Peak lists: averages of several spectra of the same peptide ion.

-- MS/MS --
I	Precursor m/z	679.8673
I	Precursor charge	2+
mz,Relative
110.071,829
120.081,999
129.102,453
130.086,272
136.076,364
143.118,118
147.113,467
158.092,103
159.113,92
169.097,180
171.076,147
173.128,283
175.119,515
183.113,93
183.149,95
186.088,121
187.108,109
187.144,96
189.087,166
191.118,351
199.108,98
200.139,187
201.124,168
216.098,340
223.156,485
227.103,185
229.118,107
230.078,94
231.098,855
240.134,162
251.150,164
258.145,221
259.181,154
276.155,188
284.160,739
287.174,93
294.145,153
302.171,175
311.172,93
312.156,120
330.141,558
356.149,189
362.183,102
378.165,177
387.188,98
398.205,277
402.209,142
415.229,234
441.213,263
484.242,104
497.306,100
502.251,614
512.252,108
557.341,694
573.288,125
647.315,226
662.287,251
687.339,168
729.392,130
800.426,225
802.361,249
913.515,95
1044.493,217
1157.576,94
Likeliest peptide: VSASTLAGDPITAR
Confidence: 0.99
Molecular formula: C57H99N17O21; Share of listed intensity explained: 16%; Cleavages seen: 7 of 13; From protein: Phosphoglucomutase (pgm, P36938); Species: Escherichia coli; Order taken from the database: V1-S2, S4-T5, G8-D9, P10-A13
Fragment matches: 175.119 = y1; 557.341 = y5; 729.392 = y7; 800.426 = y8; 913.515 = y9; 187.108 = b2; 258.145 = b3; 158.092 = y1-NH3; 169.097 = b2-H2O; 240.134 = b3-H2O; 159.113 = a2

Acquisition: The sample originates from Escherichia coli. Method used for fragmentation: HCD.